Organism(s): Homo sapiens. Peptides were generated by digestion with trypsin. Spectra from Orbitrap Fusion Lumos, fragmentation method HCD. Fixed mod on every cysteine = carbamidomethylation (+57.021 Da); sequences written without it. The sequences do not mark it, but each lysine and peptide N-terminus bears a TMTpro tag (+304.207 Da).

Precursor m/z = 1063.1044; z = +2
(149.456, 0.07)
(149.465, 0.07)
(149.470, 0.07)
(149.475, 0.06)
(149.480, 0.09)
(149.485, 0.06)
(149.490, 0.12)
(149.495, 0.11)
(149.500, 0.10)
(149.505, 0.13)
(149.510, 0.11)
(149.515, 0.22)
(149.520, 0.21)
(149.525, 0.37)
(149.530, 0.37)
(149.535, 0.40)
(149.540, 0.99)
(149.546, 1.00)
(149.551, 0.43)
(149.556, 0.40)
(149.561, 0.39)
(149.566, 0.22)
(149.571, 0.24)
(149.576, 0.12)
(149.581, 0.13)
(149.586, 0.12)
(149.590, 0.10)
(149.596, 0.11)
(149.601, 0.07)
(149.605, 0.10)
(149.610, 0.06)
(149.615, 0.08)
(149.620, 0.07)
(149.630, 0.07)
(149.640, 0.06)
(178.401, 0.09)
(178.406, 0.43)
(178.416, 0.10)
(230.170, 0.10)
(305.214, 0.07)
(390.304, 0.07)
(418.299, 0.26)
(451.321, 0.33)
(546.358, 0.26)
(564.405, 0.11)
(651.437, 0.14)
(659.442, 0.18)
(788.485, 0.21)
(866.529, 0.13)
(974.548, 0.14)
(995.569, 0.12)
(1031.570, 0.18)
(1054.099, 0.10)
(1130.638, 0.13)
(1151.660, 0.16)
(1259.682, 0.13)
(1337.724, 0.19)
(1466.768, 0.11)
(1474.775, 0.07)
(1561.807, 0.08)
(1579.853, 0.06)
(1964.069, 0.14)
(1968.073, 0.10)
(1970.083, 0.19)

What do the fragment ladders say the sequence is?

The precursor, m/z 1063.1044 with charge state 2+, has neutral mass 2124.194 Da.

y series read C-terminus first; origin at water plus a proton (19.018):
y1 451.321: +432.303 = K(+304.21)
y2 564.405: +113.084 = L/I
y3 651.437: +87.032 = S
y5 866.529: +215.092 = a gap that could be N + T, or Q + S
y6 995.569: +129.040 = E
y? 1151.660: +156.091 = a gap that could be R, or G + V
y? 1337.724: +186.064 = a gap that could be W, or A + D, or E + G
y? 1466.768: +129.044 = E
y? 1579.853: +113.085 = L/I
Spacing between the final y ion and MH+: 545.35 = a gap that could be L/I + Q, after taking off the terminal +304.21

b ladder from the N-terminus, baseline proton = 1.007:
b1 418.299: +417.292 = L/I with the terminal +304.21
b2 546.358: +128.059 = Q
b3 659.442: +113.084 = L/I
b4 788.485: +129.043 = E
b? 974.548: +186.063 = a gap that could be W, or A + D, or E + G
b? 1031.570: +57.022 = G
b? 1130.638: +99.068 = V
b? 1259.682: +129.044 = E
b? 1474.775: +215.093 = a gap that could be N + T, or Q + S
b? 1561.807: +87.032 = S
From the last b ion to the whole peptide (MH+ - H2O): 545.38 = a gap that could be K(+304.21) + L/I

Putting the steps together: LQLE[186.063 Da]GVE[215.093 Da]SLK. This is not a full sequence. L is written for L/I.

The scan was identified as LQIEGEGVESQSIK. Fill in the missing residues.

186.063: GE, 186.064 by calculation
215.093: SQ, 215.091 by calculation
Total: 2124.192 Da calculated, 2124.194 Da from the precursor.

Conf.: firm
Matched peaks: 305.214: intact tag, 390.304: a1, 418.299: b1, 451.321: y1, 546.358: b2, 564.405: y2, 651.437: y3, 659.442: b3, 788.485: b4, 866.529: y5, 974.548: b6, 995.569: y6, 1031.570: b7, 1054.099: p-H2O^2+, 1130.638: b8, 1151.660: y8, 1259.682: b9, 1337.724: y10, 1466.768: y11, 1474.775: b11, 1561.807: b12, 1579.853: y12